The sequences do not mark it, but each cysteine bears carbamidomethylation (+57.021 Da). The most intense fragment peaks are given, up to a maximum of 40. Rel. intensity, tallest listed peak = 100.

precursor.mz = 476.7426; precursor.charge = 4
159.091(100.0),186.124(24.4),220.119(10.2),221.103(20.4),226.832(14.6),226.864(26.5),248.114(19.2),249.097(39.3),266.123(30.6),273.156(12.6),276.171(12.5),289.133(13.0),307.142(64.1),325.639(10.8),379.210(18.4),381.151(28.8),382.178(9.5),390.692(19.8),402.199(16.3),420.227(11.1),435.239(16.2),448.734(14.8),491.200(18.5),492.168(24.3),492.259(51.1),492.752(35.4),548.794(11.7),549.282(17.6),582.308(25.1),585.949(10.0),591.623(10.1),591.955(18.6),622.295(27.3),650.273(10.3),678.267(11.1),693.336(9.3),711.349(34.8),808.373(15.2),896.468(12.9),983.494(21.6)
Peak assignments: [(307.142, "y2"), (435.239, "y3"), (582.308, "y4"), (711.349, "y5"), (420.227, "y6++"), (896.468, "y7"), (448.734, "y7++"), (983.494, "y8"), (492.259, "y8++"), (548.794, "y9++"), (379.210, "b3"), (622.295, "b5"), (808.373, "b6"), (289.133, "y2-H2O"), (693.336, "y5-H2O"), (186.124, "GK internal"), (266.123, "QH internal"), (273.156, "SGK internal"), (276.171, "FK internal"), (381.151, "HQD internal"), (402.199, "SGKE internal"), (159.091, "immonium W")]
Possible peptides:
1. IQHQDWLSGKEFKCK, probability 99%
Formula: C85H130N24O24S
Mass error: +0.1 ppm
Share of listed intensity explained: 64%
Backbone bonds with an ion: 10 of 14

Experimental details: organism=Equus caballus. Recorded for this sample: health: non-pregnant; time: day 14 post-ovulation. The protein sample was treated with trypsin for digestion. Fragmentation used: HCD.